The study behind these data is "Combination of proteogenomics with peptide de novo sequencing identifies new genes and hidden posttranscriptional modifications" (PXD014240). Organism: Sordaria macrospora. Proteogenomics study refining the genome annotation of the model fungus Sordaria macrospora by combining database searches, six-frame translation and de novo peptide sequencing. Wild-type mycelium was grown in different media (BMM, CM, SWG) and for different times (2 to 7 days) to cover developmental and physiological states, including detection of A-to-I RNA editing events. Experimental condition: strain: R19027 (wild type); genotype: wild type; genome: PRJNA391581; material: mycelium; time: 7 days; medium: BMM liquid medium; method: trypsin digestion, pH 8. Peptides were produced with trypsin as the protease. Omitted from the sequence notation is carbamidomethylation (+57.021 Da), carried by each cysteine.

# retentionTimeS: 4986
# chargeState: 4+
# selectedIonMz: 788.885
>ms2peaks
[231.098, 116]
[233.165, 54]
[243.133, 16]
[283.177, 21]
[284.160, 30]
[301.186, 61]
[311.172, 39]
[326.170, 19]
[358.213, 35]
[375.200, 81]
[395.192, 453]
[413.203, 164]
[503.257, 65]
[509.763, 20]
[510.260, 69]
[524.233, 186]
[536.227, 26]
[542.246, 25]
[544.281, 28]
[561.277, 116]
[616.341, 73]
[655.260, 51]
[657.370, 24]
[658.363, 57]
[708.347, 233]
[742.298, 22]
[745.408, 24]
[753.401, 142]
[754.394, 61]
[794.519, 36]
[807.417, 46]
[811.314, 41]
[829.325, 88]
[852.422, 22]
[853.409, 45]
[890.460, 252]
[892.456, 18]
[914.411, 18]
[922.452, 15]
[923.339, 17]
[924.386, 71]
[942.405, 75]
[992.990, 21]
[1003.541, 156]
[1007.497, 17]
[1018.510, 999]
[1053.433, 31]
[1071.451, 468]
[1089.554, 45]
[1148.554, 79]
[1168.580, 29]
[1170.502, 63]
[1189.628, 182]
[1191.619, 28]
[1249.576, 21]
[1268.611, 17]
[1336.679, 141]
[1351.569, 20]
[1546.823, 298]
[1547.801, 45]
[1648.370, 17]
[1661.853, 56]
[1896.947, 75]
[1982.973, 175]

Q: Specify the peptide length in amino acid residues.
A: It contains 28 residues.

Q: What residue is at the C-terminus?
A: Arginine, i.e. R.

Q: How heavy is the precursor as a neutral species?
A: The calculation (m/z − 1.00728) × 4 returns 3151.511 Da.

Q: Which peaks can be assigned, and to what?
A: {"503.257": "y4", "616.341": "y5 +I", "753.401": "y6 +H", "890.460": "y7 +H", "1003.541": "y8 +L", "1189.628": "y9 +W", "1336.679": "y10 +F", "1546.823": "y12 +PL", "1661.853": "y13 +D", "1982.973": "y16 +SSF", "655.260": "b7", "742.298": "b8 +S", "829.325": "b9 +S", "942.405": "b10 +L", "1071.451": "b11 +E", "536.227": "b11++", "1170.502": "b12 +V", "811.314": "b9-H2O", "924.386": "b10-H2O", "1053.433": "b11-H2O", "914.411": "a10", "243.133": "internal LE", "326.170": "internal DPL", "358.213": "internal PLF"}

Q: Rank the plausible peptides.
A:
1. TGGNGHMSSLEVSSFDPLFWLHHINVDR (confidence 90%)

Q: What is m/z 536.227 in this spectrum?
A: For m/z 536.227, the assignment is b11++: the first 11 residues (TGGNGHMSSLE), charge 2+.